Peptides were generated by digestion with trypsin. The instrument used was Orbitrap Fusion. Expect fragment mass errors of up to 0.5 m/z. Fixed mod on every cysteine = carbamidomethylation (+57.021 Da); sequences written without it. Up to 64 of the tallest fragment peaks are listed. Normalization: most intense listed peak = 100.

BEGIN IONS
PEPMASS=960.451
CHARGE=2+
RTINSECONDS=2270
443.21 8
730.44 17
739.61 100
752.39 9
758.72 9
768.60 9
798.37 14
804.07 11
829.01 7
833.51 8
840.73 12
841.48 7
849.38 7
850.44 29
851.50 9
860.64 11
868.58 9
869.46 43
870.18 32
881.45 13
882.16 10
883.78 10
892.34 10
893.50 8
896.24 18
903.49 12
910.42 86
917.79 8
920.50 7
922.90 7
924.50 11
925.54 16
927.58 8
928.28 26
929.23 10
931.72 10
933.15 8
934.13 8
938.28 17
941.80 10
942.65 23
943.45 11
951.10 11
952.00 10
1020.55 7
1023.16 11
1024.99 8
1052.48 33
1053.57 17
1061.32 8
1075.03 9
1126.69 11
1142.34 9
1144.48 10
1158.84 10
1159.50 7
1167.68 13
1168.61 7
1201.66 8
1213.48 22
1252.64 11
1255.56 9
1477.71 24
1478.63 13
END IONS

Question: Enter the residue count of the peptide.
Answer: Peptide length = 16 residues.

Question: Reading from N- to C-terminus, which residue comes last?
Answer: Arginine, symbol R.

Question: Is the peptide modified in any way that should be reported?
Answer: Yes, namely acetylation on the N-terminus and oxidation on M12.

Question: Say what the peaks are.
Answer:
* 739.61 = y12 2+
* 1052.48 = y8
* 850.44 = b8-H2O
* 1477.71 = y12
* 896.24 = y15 2+
* 938.28 = y7
* 1053.57 = y8 iso1
* 1478.63 = y12 iso1
* 860.64 = y14 2+
* 1252.64 = y10
* 804.07 = y13 2+
* 851.50 = b8-H2O iso1
* 752.39 = y6
* 868.58 = b8
* 443.21 = b4
* 920.50 = y7-H2O

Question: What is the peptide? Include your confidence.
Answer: {"(ac)-SALEPQSINWQM(ox)TSNR": "99%"}

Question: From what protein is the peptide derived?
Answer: protein-glutamine gamma-glutamyltransferase (TGM3, F6YMM5), residues 2 to 17.

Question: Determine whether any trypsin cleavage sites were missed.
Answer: Missed sites: 0.